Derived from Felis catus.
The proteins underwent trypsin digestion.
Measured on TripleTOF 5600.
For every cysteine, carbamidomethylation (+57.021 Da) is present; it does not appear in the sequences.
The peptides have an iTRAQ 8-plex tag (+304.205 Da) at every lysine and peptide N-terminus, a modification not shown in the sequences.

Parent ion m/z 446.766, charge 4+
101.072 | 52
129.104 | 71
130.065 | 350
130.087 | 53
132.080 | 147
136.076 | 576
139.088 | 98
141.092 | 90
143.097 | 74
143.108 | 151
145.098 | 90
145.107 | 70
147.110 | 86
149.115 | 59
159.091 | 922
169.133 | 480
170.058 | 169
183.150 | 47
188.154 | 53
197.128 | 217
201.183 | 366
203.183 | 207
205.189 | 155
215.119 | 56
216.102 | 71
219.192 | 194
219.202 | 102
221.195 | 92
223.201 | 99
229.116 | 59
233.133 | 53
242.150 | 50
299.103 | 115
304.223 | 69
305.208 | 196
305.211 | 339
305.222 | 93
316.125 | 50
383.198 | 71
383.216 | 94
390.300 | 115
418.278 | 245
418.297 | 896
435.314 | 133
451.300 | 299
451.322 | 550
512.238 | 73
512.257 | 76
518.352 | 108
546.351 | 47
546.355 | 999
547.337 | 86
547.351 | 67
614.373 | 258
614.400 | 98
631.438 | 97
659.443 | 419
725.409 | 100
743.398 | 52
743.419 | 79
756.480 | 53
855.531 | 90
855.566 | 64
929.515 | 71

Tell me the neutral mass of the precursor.
From (m/z − 1.00728) × 4 we get 1783.035 Da.

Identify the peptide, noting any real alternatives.
LQLPVWEYK
Match probability: 0.99
Lower-ranked matches: none found

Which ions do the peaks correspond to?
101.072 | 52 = imm. Q
129.104 | 71 = n/a
130.065 | 350 = n/a
130.087 | 53 = n/a
132.080 | 147 = n/a
136.076 | 576 = imm. Y
139.088 | 98 = n/a
141.092 | 90 = n/a
143.097 | 74 = n/a
143.108 | 151 = n/a
145.098 | 90 = n/a
145.107 | 70 = n/a
147.110 | 86 = n/a
149.115 | 59 = n/a
159.091 | 922 = imm. W
169.133 | 480 = int(PV-CO)
170.058 | 169 = n/a
183.150 | 47 = n/a
188.154 | 53 = n/a
197.128 | 217 = int(PV)
201.183 | 366 = n/a
203.183 | 207 = n/a
205.189 | 155 = n/a
215.119 | 56 = n/a
216.102 | 71 = n/a
219.192 | 194 = n/a
219.202 | 102 = n/a
221.195 | 92 = n/a
223.201 | 99 = n/a
229.116 | 59 = n/a
233.133 | 53 = n/a
242.150 | 50 = int(QL)
299.103 | 115 = n/a
304.223 | 69 = n/a
305.208 | 196 = n/a
305.211 | 339 = cleaved tag
305.222 | 93 = n/a
316.125 | 50 = n/a
383.198 | 71 = n/a
383.216 | 94 = n/a
390.300 | 115 = a1
418.278 | 245 = n/a
418.297 | 896 = b1
435.314 | 133 = n/a
451.300 | 299 = n/a
451.322 | 550 = y1
512.238 | 73 = n/a
512.257 | 76 = n/a
518.352 | 108 = a2
546.351 | 47 = n/a
546.355 | 999 = b2
547.337 | 86 = n/a
547.351 | 67 = n/a
614.373 | 258 = y2
614.400 | 98 = n/a
631.438 | 97 = a3
659.443 | 419 = b3
725.409 | 100 = y3-H2O
743.398 | 52 = n/a
743.419 | 79 = y3
756.480 | 53 = b4
855.531 | 90 = n/a
855.566 | 64 = b5
929.515 | 71 = y4

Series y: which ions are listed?
y1, y2, y3 and y4.